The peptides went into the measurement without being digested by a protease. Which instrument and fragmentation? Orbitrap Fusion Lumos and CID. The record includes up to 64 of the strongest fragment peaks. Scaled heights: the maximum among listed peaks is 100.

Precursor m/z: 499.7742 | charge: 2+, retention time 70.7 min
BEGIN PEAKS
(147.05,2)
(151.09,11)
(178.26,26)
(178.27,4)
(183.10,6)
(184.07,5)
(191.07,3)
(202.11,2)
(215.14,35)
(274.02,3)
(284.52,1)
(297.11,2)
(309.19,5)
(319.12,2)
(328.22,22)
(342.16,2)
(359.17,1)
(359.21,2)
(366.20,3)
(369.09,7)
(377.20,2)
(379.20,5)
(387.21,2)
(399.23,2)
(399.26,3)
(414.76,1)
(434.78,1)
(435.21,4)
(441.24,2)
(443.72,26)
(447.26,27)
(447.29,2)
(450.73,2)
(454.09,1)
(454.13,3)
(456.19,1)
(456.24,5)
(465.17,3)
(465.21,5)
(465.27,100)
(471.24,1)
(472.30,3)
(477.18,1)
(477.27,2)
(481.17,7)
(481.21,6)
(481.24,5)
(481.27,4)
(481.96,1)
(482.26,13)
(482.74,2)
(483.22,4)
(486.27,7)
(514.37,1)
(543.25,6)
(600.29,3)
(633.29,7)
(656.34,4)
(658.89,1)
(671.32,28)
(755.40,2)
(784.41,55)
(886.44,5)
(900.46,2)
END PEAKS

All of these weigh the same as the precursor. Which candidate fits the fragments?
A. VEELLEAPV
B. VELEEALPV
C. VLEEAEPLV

B

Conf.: very high
Fragment assignments: 215.14 [y2], 328.22 [y3], 399.26 [y4], 471.24 [b4], 600.29 [b5], 671.32 [b6], 784.41 [b7]